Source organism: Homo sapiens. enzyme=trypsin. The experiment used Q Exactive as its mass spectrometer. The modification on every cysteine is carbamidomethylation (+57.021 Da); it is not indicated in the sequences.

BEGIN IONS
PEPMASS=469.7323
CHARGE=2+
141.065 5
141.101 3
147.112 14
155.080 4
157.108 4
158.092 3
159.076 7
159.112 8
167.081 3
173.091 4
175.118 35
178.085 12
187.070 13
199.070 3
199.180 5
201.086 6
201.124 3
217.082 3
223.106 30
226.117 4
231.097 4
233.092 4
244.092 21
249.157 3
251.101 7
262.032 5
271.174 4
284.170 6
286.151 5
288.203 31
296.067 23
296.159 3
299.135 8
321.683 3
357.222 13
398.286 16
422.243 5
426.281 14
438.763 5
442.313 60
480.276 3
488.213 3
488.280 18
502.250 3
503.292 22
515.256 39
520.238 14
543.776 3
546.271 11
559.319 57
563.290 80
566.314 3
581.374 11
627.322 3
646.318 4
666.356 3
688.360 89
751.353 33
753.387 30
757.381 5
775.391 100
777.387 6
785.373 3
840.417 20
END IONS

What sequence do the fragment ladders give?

Given a precursor m/z of 469.7323 and a charge of 2+, the neutral mass equals 937.450 Da.

y fragments, read from the C-terminus, starting with one water and one proton (19.018):
y1 175.118: +156.100 = R
y2 288.203: +113.085 = L/I
y4 488.280: +200.077 = a gap that could be A + E
y5 559.319: +71.039 = A
y6 688.360: +129.041 = E
y7 775.391: +87.031 = S
Whole peptide (MH+) minus the last y ion: 163.07 = Y

Partial sequence: YSEA<200.077>LR. L = Leu or Ile.

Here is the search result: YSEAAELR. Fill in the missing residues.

The gap of 200.077 is AE, calculated 200.080.
Calculated mass 937.451 Da; observed 937.450 Da.

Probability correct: 0.99
What each peak is:
  157.108 y1-H2O
  158.092 y1-NH3
  175.118 y1
  223.106 a2
  233.092 b2-H2O
  251.101 b2
  271.174 y2-NH3
  288.203 y2
  488.280 y4
  559.319 y5
  688.360 y6
  757.381 y7-H2O
  775.391 y7